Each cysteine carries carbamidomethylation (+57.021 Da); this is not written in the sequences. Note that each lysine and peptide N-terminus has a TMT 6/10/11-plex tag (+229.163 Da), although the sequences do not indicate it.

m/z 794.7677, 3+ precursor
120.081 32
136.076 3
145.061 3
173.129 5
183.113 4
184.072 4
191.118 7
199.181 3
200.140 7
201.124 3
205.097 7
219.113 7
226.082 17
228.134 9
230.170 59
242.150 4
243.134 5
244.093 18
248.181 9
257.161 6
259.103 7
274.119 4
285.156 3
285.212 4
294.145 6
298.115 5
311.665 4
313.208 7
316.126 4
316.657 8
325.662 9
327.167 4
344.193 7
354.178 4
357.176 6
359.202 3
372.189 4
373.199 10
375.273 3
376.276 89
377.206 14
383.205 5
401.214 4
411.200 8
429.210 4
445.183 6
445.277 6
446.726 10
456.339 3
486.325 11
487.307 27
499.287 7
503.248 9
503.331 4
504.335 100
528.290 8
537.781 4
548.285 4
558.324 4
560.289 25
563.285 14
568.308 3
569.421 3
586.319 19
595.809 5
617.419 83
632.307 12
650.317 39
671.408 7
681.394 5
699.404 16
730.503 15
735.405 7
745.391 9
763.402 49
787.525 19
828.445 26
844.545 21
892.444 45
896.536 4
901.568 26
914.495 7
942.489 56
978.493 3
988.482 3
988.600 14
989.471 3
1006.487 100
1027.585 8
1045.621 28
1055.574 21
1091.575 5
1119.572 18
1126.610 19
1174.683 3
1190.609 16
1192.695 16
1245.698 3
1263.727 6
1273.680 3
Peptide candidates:
  M[+15.9949]WSIENIAFGSGGGLLQK (99%)
Modified residues: oxidation on M1 | Chemical formula: C102[13C]8H174N24[15N]2O30S | Error: -0.3 ppm | Protein: Nicotinamide phosphoribosyltransferase (NAMPT, P43490)
Interpreted peaks:
mz,ion
120.08,imm. F
145.06,GS internal
173.13,SI-CO internal
183.11,SI-H2O internal
191.12,AF-CO internal
200.14,NI-CO internal
201.12,SI internal
205.10,FG internal
219.11,AF internal
226.08,EN-H2O internal
228.13,NI internal
230.17,intact tag
242.15,LQ internal
243.13,IE internal
244.09,EN internal
259.10,GSGG internal
274.12,WS internal
285.16,GGGL internal
357.18,IEN internal
376.28,y1
377.21,b1
486.33,y2-H2O
487.31,y2-NH3
499.29,b2-CH4SO
504.34,y2
563.29,b2
586.32,b3-CH4SO
617.42,y3
632.31,b3-H2O
650.32,b3
699.40,b4-CH4SO
730.50,y4
735.41,a4
745.39,b4-H2O
763.40,b4
787.53,y5
828.45,b5-CH4SO
844.55,y6
892.44,b5
901.57,y7
942.49,b6-CH4SO
978.49,a6
988.48,b6-H2O
988.60,y8
1006.49,b6
1045.62,y9
1055.57,b7-CH4SO
1091.58,a7
1119.57,b7
1126.61,b8-CH4SO
1174.68,y10-H2O
1190.61,b8
1192.70,y10
1263.73,y11
1273.68,b9-CH4SO

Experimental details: The sample is from Homo sapiens. Conditions of this sample: material: lung tissue; clinical group: never-smoker lung adenocarcinoma without EGFR or ALK alteration; extract: tryptic peptides, high-pH reversed-phase fraction, global proteome; fraction: 1. The proteins were cleaved with trypsin. Fragmentation: HCD; instrument: Q Exactive.